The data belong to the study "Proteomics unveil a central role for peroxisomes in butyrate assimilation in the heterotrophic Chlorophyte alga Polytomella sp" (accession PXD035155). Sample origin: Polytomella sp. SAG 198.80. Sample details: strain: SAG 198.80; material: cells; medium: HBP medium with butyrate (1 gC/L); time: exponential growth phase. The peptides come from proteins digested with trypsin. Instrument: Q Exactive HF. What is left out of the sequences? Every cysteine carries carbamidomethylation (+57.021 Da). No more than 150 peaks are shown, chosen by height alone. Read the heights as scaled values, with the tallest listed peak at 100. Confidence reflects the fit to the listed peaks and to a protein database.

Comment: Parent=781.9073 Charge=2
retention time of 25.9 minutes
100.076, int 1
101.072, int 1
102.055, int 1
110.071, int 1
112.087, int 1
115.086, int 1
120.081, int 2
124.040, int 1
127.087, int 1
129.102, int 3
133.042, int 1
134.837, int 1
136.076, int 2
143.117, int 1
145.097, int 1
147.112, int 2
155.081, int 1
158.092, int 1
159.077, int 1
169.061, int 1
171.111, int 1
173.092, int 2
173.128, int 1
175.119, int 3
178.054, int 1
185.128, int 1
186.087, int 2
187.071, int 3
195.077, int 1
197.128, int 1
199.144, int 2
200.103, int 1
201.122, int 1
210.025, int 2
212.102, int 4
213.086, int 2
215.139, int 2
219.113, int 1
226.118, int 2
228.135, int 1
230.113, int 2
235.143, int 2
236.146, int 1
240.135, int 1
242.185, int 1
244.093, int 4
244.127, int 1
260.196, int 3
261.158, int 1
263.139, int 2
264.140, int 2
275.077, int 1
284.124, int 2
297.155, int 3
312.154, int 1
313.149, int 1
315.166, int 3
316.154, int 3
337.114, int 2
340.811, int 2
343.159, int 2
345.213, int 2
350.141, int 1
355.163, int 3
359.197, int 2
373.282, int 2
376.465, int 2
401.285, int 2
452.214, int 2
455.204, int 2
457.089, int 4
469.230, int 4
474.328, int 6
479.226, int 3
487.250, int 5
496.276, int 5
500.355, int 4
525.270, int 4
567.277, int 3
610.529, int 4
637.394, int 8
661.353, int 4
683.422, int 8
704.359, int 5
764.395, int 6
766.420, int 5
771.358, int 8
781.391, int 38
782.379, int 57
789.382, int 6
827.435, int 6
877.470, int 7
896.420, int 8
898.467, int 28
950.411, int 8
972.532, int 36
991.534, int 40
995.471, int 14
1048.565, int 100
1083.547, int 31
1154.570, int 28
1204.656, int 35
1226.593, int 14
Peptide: ATGEGVGPQEYTLIK - 0.99
Mods: none
Elemental formula: C69H111N17O24
Monoisotopic mass: 1561.7988 Da
Mass error: +0.8 ppm
Share of listed intensity explained: 38%
From protein: leucine--tRNA ligase (PPAR00522_LOCUS6220, A0A7S0UUZ6)
Precursor neutral mass: 1561.800 Da
Residues whose order the peaks leave open: A1-T2, G5-V6, P8-E10
Peak annotations:
147.112: y1
260.196: y2
373.282: y3
474.328: y4
637.394: y5
991.534: y8
496.276: y8++
1048.565: y9
1204.656: y11
173.092: b2
230.113: b3
129.102: y1-H2O
242.185: y2-H2O
877.470: y7-NH3
155.081: b2-H2O
212.102: b3-H2O
145.097: a2
159.077: int. TG
169.061: int. GE-H2O
187.071: int. GE
197.128: int. TL-H2O
215.139: int. TL
226.118: int. PQ
244.093: int. GEG
343.159: int. GEGV
355.163: int. PQE
101.072: immonium Q
102.055: immonium E
136.076: immonium Y